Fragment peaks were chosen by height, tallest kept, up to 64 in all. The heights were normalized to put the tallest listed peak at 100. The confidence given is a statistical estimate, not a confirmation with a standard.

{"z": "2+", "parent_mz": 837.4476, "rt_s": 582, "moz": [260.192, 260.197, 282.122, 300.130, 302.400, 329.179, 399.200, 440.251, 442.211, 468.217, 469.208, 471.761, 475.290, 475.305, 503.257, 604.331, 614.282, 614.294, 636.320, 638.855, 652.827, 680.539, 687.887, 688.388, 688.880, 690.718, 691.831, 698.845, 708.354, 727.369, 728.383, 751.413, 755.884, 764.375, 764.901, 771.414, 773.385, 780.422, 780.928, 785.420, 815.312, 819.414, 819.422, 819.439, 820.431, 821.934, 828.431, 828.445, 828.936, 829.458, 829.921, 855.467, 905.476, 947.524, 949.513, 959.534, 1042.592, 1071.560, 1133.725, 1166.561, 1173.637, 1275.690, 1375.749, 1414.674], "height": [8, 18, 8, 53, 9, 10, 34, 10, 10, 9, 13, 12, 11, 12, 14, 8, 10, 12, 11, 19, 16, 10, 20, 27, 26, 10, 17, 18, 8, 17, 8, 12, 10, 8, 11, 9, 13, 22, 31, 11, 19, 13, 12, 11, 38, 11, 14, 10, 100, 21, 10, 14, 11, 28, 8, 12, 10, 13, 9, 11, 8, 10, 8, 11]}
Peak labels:
260.197 → y2
475.290 → y4
604.331 → y5
819.422 → y7
947.524 → y8
1275.690 → y11
687.887 → y12²⁺
780.422 → y14²⁺
300.130 → b3
399.200 → b4
614.294 → b6
727.369 → b7
855.467 → b8
471.761 → b9²⁺
1414.674 → b13
1042.592 → y9-H2O
771.414 → y14-H2O²⁺
282.122 → b3-H2O
468.217 → b5-H2O
469.208 → b5-NH3
698.845 → b13-H2O²⁺
755.884 → b14-NH3²⁺
828.445 → p-H2O²⁺
828.936 → p-NH3²⁺
688.388 → y12²⁺ M+1
780.928 → y14²⁺ M+1
ID: NGQVSQLKSQESQIK (very high)
Modified residues: none
Calculated monoisotopic mass: 1672.8744 Da
Bonds covered: 10 of 14
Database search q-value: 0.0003
Order not fixed by the main ion series: G2-Q3, S5-Q6, S12-Q13, I14-K15

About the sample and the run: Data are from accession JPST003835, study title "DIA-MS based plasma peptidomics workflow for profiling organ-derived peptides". The sample was sourced from Mus musculus. The sample: material: muscle; extract: endogenous peptide extract. Digestion protocol: none (no protease). Spectra from timsTOF HT.